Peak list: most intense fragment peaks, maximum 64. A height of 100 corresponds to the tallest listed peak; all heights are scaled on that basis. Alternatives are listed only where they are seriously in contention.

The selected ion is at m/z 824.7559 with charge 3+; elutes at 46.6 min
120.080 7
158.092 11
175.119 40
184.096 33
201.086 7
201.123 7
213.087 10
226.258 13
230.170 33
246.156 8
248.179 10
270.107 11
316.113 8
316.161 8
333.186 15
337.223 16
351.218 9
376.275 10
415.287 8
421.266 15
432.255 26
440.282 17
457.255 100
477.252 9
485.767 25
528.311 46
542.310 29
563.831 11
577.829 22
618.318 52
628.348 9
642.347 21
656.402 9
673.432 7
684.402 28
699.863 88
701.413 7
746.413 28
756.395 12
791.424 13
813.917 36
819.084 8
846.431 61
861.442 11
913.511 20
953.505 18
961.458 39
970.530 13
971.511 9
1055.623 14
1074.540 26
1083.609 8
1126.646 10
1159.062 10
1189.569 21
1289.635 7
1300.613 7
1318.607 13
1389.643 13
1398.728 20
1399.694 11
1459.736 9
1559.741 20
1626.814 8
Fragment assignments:
m/z 175.12: y1
m/z 246.16: y2
m/z 333.19: y3
m/z 432.26: y4
m/z 618.32: y6
m/z 846.43: y7
m/z 961.46: y8
m/z 1074.54: y9
m/z 1189.57: y10
m/z 1318.61: y11
m/z 1389.64: y12
m/z 1559.74: y14
m/z 351.22: b4++
m/z 913.51: b6
m/z 457.26: b6++
m/z 970.53: b7
m/z 485.77: b7++
m/z 1083.61: b8
m/z 542.31: b8++
m/z 577.83: b9++
m/z 642.35: b10++
m/z 1398.73: b11
m/z 699.86: b11++
m/z 756.40: b12++
m/z 1626.81: b13
m/z 813.92: b13++
m/z 158.09: y1-NH3
m/z 316.16: y3-NH3
m/z 1300.61: y11-H2O
m/z 440.28: b2-NH3
m/z 684.40: b4-NH3
m/z 953.51: b7-NH3
m/z 477.25: b7-NH3++
m/z 1055.62: a8
m/z 819.08: precursor-NH3+++
m/z 201.09: internal AE
m/z 213.09: internal PD
m/z 270.11: internal PDG
m/z 316.11: internal AED
m/z 120.08: imm F
m/z 230.17: cleaved tag
Top candidate: (+229.16)-ARPFPDGLAEDIDK(+100.02)GEVSAR - 0.90
PTMs: a TMT 6/10/11-plex tag on the N-terminus and succinylation on K14
Theoretical neutral mass: 2471.2495 Da
Precursor mass error: -1.5 ppm
Intensity explained: 75%
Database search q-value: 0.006
Order not shown by the fragments: A1-F4, P5-D6, G15-E16

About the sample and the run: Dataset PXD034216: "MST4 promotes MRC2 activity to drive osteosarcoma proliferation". Derived from Homo sapiens. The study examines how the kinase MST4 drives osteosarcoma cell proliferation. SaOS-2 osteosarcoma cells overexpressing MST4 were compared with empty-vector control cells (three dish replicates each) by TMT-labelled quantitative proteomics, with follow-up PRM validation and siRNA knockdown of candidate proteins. The sample: strain: SaOS-2; material: osteosarcoma cells; tmt mix: MST4 overexpression and empty vector control, three replicates each. Proteolysis was carried out with trypsin. Fragmentation was carried out by HCD, with Orbitrap Fusion as the instrument.